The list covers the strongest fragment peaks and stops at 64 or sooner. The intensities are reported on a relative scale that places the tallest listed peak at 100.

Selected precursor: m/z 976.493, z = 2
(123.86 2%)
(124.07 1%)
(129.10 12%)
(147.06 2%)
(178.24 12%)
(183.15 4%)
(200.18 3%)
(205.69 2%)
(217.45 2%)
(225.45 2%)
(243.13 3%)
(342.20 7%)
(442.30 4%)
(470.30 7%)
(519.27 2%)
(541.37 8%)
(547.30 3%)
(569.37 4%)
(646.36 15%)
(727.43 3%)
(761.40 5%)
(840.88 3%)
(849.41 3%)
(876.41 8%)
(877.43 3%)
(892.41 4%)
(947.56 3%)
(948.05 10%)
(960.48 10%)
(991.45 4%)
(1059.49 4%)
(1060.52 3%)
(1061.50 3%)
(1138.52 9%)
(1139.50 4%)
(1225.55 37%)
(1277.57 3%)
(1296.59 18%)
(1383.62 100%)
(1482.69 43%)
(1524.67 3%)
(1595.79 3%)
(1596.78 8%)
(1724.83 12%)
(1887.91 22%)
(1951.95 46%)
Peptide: KVELVSASFDDDVFAGPR
Match confidence: 0.99
PTMs: none | Bond coverage: 12 of 17 | Protein: Methionine--tRNA ligase, cytoplasmic (LOC113507470, A0A7E5X122) | Protein positions: 25-42 | Observed mass: 1950.971 Da
Peak assignments:
- 200.18: a2
- 243.13: internal-EL
- 342.20: internal-VEL
- 442.30: a4
- 470.30: b4
- 541.37: a5
- 547.30: y5
- 569.37: b5
- 646.36: y6
- 727.43: b7
- 761.40: y7
- 876.41: y8
- 991.45: y9
- 1138.52: y10
- 1225.55: y11
- 1296.59: y12
- 1383.62: y13
- 1482.69: y14
- 1595.79: y15
- 1724.83: y16

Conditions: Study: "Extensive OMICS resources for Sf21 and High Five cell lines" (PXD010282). The study's record names Spodoptera frugiperda and Trichoplusia ni. Sample details: strain: High Five; material: cells; extract: tryptic peptides, high pH reversed-phase prefractionated; method: MaxQuant Andromeda peak list, HCD FTMS. The proteins had been digested by trypsin. Fragment m/z values are singly charged equivalents where a charge could be assigned, and as recorded otherwise.